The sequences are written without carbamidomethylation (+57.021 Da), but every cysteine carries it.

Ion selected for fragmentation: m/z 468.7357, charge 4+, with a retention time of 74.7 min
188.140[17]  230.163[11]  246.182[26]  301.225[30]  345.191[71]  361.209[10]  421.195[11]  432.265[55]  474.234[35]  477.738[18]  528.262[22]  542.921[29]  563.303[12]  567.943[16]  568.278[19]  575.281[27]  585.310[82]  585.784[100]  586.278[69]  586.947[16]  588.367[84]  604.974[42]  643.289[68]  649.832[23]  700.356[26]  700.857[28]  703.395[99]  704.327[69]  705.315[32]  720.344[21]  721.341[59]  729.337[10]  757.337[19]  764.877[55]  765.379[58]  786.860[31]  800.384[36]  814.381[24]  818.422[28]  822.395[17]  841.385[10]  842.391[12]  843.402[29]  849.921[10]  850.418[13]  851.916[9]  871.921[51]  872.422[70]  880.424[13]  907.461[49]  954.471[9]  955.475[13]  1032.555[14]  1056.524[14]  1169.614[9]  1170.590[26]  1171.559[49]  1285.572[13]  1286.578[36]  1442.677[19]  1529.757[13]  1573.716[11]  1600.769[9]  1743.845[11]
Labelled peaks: 246.182 (y2); 361.209 (y3); 720.344 (y6); 230.163 (z2); 345.191 (z3); 474.234 (z4); 575.281 (z5); 704.327 (z6); 841.385 (z7); 421.195 (z7++); 954.471 (z8); 477.738 (z8++); 528.262 (z9++); 1285.572 (z11); 643.289 (z11++); 721.341 (z12++); 786.860 (z13++); 843.402 (z14++); 188.140 (c2); 301.225 (c3); 432.265 (c4); 588.367 (c5); 703.395 (c6); 818.422 (c7); 1032.555 (c9); 1169.614 (c10); 585.310 (c10++); 649.832 (c11++); 700.356 (c12++); 764.877 (c13++); 822.395 (c14++); 871.921 (c15++); 842.391 (z7+H); 955.475 (z8+H); 1056.524 (z9+H); 1171.559 (z10+H); 1286.578 (z11+H); 1442.677 (z12+H); 1573.716 (z13+H); 700.857 (c12++ isotope); 765.379 (c13++ isotope); 872.422 (c15++ isotope)
Possible identities:
  LGLMRDDTLHETEDVK - confident
Modified residues: none
Elemental formula: C78H130N22O29S
Error: +2.2 ppm
Intensity explained: 71%
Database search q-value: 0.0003
Source protein: Cytochrome b-c1 complex subunit 7 (Uqcrb, Q9D855)
Position in protein: 30-45
Protein's organism: Mus musculus
Precursor neutral mass: 1870.914 Da

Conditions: Derived from Mus musculus. The proteins had been digested by trypsin. Setup: LTQ Orbitrap Elite, ETD.